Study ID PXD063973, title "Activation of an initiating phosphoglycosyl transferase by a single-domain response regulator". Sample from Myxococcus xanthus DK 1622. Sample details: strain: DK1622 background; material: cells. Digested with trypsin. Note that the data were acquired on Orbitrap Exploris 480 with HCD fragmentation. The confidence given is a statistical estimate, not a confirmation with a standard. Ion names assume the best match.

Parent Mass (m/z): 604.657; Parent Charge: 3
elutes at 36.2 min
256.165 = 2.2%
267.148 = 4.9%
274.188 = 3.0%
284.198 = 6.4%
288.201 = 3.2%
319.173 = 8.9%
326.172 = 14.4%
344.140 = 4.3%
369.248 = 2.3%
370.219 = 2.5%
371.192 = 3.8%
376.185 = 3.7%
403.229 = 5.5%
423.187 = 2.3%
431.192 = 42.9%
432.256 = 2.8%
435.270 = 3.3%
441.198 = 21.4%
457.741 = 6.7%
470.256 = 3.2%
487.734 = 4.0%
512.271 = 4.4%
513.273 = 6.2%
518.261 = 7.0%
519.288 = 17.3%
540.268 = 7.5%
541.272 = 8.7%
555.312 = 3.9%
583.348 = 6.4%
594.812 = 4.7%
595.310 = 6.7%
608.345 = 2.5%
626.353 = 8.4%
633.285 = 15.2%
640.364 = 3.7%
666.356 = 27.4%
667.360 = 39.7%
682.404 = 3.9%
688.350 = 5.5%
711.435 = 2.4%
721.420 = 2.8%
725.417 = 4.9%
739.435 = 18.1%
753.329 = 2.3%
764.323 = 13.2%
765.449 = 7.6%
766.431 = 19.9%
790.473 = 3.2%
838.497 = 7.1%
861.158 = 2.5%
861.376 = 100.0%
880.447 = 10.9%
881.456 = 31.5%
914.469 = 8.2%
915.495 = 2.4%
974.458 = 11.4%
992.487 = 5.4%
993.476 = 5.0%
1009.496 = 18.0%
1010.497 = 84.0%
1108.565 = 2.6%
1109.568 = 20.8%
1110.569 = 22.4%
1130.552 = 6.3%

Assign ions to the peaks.
y7 at 861.376, y7^2 at 431.192, b8 at 739.435, y5 at 633.285, y6 at 764.323, y8 at 974.458, b9 at 838.497, y4 at 518.261, b3 at 284.198, b6 at 583.348, y10 at 1130.552, y3 at 403.229, y8^2 at 487.734, b7 at 682.404, int. ALAD at 371.192, b8-H2O at 721.420, a8 at 711.435, int. LALA at 369.248, int. ALA at 256.165

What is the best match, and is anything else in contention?
VLALADVGVLPMDDVER
Conf.: firm

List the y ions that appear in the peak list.
y3, y4, y5, y6, y7, y8 and y10.